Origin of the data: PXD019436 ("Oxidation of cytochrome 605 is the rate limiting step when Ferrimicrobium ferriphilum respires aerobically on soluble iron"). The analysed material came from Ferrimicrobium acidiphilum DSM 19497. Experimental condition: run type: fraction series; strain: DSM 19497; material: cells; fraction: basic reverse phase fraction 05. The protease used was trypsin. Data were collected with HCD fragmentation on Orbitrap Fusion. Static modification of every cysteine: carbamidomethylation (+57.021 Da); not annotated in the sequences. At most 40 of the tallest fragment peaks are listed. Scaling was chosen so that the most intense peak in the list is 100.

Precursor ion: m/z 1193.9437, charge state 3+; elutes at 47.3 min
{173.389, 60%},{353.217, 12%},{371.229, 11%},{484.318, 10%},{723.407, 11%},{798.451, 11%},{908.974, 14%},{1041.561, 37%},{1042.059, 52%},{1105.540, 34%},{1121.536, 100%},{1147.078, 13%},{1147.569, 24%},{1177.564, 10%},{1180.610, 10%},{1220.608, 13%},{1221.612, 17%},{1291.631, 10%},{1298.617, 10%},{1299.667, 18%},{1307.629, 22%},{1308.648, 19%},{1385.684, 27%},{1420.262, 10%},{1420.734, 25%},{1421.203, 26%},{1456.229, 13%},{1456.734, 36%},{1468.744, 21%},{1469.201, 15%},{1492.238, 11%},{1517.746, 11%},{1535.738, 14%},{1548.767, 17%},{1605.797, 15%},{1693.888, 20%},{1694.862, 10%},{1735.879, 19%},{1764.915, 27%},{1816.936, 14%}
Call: AVSLLNAAAGN[Deamidated]GIAHTMVAPALN[Deamidated]LSVPM[Oxidation]WGLSGTEK
Est. probability: 0.45
Not ruled out: AVSLLNAAAGN[Deamidated]GIAHTMVAPALN[Deamidated]LSVPMW[Oxidation]GLSGTEK (0.05); another sequence or form (0.50)
Measured neutral mass: 3578.809 Da
Assignments for the leading candidate:
b(4)-H2O 353.217
b(4) 371.229
b(5) 484.318
b(8)-NH3 723.407
y(17)^2+ 908.974
y(10) 1121.536
b(25)^2+ 1180.610
y(11) 1220.608
y(11) 13C 1221.612
y(12) 1307.629
y(13) 1420.734
y(29)^2+ 1456.229
y(29)^2+ 13C 1456.734
y(14)-H2O 1517.746
y(14) 1535.738
y(31)^2+ 1548.767
y(17) 1816.936